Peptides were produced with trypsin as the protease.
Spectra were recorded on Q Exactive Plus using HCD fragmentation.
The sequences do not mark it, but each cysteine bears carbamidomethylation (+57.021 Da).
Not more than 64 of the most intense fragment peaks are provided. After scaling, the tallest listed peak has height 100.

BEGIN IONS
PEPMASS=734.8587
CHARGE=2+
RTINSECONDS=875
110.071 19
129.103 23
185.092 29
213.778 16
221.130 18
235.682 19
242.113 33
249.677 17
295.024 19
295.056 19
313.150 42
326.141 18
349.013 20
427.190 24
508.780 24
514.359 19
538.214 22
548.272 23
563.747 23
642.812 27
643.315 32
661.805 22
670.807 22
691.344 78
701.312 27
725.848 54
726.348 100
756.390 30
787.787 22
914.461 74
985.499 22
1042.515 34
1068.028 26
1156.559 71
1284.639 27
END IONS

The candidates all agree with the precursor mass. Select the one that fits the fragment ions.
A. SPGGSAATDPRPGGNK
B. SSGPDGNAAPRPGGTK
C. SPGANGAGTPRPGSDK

Option C: SPGANGAGTPRPGSDK. Matched b and y ions by option: 6 for A, 2 for B and 13 for C.

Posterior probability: 0.99
Peak identities: 129.103 y1-H2O | 185.092 b2 | 242.113 b3 | 313.150 b4 | 427.190 b5 | 538.214 b7-NH3 | 642.812 y14++ | 643.315 y14++ M+1 | 661.805 b15++ | 691.344 y15++ | 725.848 precursor-H2O++ | 726.348 precursor-NH3++ | 756.390 y7 | 914.461 y9 | 985.499 y10 | 1042.515 y11 | 1156.559 y12 | 1284.639 y14